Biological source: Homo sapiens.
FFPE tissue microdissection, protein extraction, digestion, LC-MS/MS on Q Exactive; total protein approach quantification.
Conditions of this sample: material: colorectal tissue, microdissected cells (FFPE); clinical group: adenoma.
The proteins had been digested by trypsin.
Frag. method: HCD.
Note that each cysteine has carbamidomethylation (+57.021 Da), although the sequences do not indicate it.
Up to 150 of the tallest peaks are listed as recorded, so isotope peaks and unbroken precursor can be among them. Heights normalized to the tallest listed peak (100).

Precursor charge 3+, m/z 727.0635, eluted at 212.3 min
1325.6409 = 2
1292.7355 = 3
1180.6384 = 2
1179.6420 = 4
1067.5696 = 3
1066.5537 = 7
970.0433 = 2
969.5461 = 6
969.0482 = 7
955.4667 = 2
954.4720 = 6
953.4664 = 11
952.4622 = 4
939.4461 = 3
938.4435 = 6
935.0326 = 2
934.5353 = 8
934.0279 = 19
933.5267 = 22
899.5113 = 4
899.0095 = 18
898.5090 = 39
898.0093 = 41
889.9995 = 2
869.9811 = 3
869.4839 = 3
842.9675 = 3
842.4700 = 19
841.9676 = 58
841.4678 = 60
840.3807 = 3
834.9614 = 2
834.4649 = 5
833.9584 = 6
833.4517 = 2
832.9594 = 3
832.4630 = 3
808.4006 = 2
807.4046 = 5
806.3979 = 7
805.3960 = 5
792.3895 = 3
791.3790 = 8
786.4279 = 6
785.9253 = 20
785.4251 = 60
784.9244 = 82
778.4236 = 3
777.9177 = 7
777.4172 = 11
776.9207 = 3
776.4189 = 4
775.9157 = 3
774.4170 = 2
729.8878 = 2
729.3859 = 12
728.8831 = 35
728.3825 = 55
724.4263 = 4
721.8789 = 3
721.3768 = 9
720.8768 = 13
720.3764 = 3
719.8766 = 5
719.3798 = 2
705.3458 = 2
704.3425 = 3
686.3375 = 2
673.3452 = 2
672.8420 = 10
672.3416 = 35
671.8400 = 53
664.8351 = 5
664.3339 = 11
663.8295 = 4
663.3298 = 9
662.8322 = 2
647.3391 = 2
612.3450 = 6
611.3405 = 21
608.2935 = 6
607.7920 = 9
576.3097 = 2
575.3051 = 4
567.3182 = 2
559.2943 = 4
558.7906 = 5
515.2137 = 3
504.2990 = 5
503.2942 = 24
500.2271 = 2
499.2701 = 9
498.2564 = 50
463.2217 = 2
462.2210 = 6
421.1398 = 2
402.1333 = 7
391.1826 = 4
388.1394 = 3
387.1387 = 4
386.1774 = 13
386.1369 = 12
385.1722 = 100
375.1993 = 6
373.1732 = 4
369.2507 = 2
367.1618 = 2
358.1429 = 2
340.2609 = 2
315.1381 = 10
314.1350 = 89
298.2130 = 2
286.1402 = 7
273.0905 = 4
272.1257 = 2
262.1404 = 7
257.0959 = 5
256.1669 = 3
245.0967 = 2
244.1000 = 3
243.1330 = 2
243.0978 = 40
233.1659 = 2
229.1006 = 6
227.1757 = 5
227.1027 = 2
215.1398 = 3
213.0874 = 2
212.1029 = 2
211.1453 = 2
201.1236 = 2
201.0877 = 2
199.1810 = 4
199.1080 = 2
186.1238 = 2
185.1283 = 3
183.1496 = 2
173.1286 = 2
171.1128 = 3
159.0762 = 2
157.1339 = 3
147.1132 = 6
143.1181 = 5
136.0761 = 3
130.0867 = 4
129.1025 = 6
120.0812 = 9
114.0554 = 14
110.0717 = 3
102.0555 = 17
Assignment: (ac)-AEAALLLLPEAAAERDAREK
Confidence: 0.99
Elemental formula: C94H159N27O32
Intensity explained: 71%
Bond coverage: 12 of 19
Protein match: Conserved oligomeric Golgi complex subunit 3 (COG3, Q96JB2)
Observed mass: 2178.169 Da
Order taken from the database: P9-E10, A11-E14, R15-D16, A17-E19
Fragment matches:
102.0555  immonium E
114.0554  b1
129.1025  y1-H2O
130.0867  y1-NH3
147.1132  y1
157.1339  int(AL-CO)
183.1496  int(LP-CO)
185.1283  int(AL)
199.1080  int(PE-CO)
199.1810  int(LL-CO)
201.0877  int(EA)
211.1453  int(LP)
227.1027  int(PE)
227.1757  int(LL)
243.0978  b2
244.1000  b2 isotope
256.1669  int(AAL)
272.1257  int(EAA)
286.1402  a3
298.2130  int(ALL)
314.1350  b3
315.1381  b3 isotope
340.2609  int(LLL)
367.1618  b4-H2O
369.2507  int(AALL)
385.1722  b4
386.1774  b4 isotope
498.2564  b5
503.2942  y4
504.2990  y4 isotope
558.7906  y10(2+)
559.2943  y10(2+) isotope
611.3405  b6
612.3450  b6 isotope
662.8322  y12-H2O(2+)
663.3298  y12-NH3(2+)
663.8295  y12-NH3(2+) isotope
671.8400  y12(2+)
672.3416  y12(2+) isotope
672.8420  y12(2+) 2nd isotope
673.3452  y12(2+) 3rd isotope
719.3798  y13-H2O(2+)
724.4263  b7
774.4170  y6
775.9157  y14-H2O(2+)
776.4189  y14-H2O(2+) isotope
776.9207  y14-H2O(2+) 2nd isotope
784.9244  y14(2+)
785.4251  y14(2+) isotope
785.9253  y14(2+) 2nd isotope
786.4279  y14(2+) 3rd isotope
832.4630  y15-H2O(2+)
832.9594  y15-H2O(2+) isotope
841.4678  y15(2+)
841.9676  y15(2+) isotope
842.4700  y15(2+) 2nd isotope
842.9675  y15(2+) 3rd isotope
898.0093  y16(2+)
898.5090  y16(2+) isotope
899.0095  y16(2+) 2nd isotope
899.5113  y16(2+) 3rd isotope
933.5267  y17(2+)
934.0279  y17(2+) isotope
934.5353  y17(2+) 2nd isotope
935.0326  y17(2+) 3rd isotope
969.0482  y18(2+)
969.5461  y18(2+) isotope
970.0433  y18(2+) 2nd isotope
1325.6409  y12-NH3